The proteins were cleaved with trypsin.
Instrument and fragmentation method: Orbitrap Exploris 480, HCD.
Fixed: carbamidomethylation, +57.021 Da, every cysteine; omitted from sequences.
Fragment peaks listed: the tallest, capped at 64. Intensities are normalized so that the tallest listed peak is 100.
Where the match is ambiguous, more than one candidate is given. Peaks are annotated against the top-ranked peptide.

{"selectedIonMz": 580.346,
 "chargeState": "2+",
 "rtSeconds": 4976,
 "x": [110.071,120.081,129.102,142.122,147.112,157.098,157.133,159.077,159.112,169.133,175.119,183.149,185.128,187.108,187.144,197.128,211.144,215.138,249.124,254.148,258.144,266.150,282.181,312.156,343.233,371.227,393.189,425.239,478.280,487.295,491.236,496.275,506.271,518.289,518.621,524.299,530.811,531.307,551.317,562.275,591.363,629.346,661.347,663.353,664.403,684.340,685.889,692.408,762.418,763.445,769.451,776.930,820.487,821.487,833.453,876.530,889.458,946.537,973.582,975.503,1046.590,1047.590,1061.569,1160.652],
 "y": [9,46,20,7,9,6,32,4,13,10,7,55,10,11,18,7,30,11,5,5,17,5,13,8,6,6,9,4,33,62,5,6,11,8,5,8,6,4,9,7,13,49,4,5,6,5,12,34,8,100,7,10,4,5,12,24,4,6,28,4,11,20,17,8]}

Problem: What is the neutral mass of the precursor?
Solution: The expression (m/z − 1.00728) × 2 evaluates to 1158.677 Da.

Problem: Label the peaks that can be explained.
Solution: [(175.119, "y1 +R"), (478.280, "y4 +GFV"), (591.363, "y5 +L"), (692.408, "y6 +T"), (763.445, "y7 +A"), (876.530, "y8 +I"), (973.582, "y9 +P"), (487.295, "y9²⁺"), (530.811, "y10²⁺ +S"), (187.108, "b2 +VS"), (266.150, "b3-H2O"), (551.317, "b6-H2O"), (664.403, "b7-H2O"), (159.112, "a2"), (157.133, "int. IA-CO"), (183.149, "int. PI-CO"), (185.128, "int. IA"), (211.144, "int. PI"), (282.181, "int. PIA"), (120.081, "Imm-F")]

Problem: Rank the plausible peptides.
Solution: VSPIATLGFVR (99%)
Likely interfering peptide: ITGVIPVDLAVEQMKK [z=3] - y1 147.112, b2 215.138, b4 371.227, y5 663.353, y6 762.418, y7 833.453, y8 946.537, y9 1061.569